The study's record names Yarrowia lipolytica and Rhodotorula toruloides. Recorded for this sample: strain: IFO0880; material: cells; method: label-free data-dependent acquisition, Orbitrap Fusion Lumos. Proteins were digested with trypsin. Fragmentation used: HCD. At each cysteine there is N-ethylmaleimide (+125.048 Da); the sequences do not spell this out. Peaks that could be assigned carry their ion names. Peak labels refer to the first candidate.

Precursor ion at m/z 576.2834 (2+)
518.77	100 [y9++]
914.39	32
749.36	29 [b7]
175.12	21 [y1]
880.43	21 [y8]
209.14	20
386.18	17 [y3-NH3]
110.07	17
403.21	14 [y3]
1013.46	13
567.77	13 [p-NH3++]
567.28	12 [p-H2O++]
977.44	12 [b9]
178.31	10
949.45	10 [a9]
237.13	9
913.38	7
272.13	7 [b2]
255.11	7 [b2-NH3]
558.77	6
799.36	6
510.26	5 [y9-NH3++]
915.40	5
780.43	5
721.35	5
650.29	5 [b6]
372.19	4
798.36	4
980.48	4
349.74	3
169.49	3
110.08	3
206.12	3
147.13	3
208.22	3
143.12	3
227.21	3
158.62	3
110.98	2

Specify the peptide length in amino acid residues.
The peptide has 10 residues.

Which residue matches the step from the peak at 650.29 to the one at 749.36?
Here the gap is 99.07, a match for valine (V) with its residue mass of 99.07.

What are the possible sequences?
#1 DRGSYAVPMR	0.98

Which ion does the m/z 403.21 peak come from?
The ion at m/z 403.21 is y3, corresponding to the last 3 residues (PMR), charge 1+.

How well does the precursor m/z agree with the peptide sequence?
That is an error of -2.7 ppm, since the calculated m/z is 576.2849.

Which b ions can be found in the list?
b2, b6, b7 and b9.

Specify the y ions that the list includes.
y1, y3, y8 and y9.